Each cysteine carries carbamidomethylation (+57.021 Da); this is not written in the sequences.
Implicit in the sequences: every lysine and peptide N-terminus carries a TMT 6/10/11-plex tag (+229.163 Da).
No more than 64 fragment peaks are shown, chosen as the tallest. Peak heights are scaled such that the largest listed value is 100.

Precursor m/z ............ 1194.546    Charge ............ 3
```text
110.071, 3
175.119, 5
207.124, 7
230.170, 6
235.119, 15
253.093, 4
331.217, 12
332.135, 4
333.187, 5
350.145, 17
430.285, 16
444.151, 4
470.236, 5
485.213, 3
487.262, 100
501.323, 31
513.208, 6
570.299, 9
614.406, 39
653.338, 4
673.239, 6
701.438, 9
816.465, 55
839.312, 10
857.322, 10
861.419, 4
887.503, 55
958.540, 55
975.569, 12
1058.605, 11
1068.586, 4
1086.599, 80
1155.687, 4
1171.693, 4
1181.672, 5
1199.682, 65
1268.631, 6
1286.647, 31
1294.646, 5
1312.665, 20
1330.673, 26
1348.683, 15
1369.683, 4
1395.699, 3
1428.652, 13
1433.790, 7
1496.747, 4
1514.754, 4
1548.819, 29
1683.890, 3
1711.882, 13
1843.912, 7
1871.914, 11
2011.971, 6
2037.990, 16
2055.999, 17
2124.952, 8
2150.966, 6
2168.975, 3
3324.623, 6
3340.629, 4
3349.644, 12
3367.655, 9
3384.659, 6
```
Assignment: TVAISDAAQLPHDYCTT(+79.97)PGGTLFSTT(+79.97)PGGTR 75% / TVAISDAAQLPHDYCT(+79.97)TPGGTLFSTT(+79.97)PGGTR 10%
Positional isomers that this scan does not fully resolve.
From protein: Eukaryotic translation initiation factor 4E-binding protein 2 (EIF4EBP2, Q13542); Location: 21-51; Organism: Homo sapiens; Neutral mass: 3580.616 Da
Ions assigned for the leading candidate:
y5: 487.26
b9: 1086.60
b10: 1199.68
b8: 958.54
b6: 816.47
b7: 887.50
b4: 614.41
b3: 501.32
b13: 1548.82
y14-H3PO4: 1330.67
b17-H3PO4: 2056.00
internal PHD: 350.15
b2: 430.29
internal PH: 235.12
b14: 1711.88
y14: 1428.65
b1: 331.22
a9: 1058.61
b15: 1871.91
b5: 701.44
y6-H3PO4: 570.30
b12: 1433.79
a15: 1843.91
internal PH-CO: 207.12
internal PHDYC: 673.24
tag ion: 230.17
internal PHDY: 513.21
y5-NH3: 470.24
b10-H2O: 1181.67
y3: 333.19
y1: 175.12
internal HD: 253.09
b9-H2O: 1068.59
a10: 1171.69
a14: 1683.89
immonium H: 110.07

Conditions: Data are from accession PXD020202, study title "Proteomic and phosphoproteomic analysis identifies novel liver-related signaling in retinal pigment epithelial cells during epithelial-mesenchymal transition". The biological source of the sample is Homo sapiens. Sample conditions: strain: hiPSC-derived retinal pigment epithelium (from IMR-90 fibroblast iPSCs); material: cells. The protease used was trypsin. Data acquired on Q Exactive. Fragments with a clear isotope pattern were recalculated as singly charged ions.